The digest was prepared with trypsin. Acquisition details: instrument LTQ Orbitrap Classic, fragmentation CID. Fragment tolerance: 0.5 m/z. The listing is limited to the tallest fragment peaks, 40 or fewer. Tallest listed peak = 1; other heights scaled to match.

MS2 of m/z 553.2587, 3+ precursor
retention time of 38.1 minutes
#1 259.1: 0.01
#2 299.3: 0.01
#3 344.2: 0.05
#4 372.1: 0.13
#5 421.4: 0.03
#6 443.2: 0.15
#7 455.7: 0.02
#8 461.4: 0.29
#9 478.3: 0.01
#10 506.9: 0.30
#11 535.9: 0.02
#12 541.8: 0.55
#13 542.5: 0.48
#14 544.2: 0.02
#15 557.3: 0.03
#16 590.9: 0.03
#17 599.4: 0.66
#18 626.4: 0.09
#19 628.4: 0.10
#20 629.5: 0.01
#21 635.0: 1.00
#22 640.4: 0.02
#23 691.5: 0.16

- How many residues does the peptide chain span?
  Residues: 15.

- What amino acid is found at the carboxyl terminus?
  Lysine, K.

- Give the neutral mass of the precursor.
  1656.754 Da, the result of (m/z minus 1.00728) times 3.

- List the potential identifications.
  EFIANAGNAEHMPEK (confidence 0.99)

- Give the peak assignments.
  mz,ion
421.4,y7^2
506.9,y9^2
542.5,y10^2
599.4,y11^2
635.0,y12^2
691.5,y13^2
372.1,b3-18
443.2,b4-18
557.3,b5-18
628.4,b6-18
461.4,b4 or y13^3
629.5,b6-18 13C

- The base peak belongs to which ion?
  m/z 635.0: y12^2, the last 12 residues (ANAGNAEHMPEK), charge 2+.

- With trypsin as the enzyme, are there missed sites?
  There are none.

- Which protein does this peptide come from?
  Biopolymer transport protein ExbD/TolR (BatF92_33550, A0A139JTP0), residues 92 to 106.

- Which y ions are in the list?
  y7, y9, y10, y11, y12 and y13.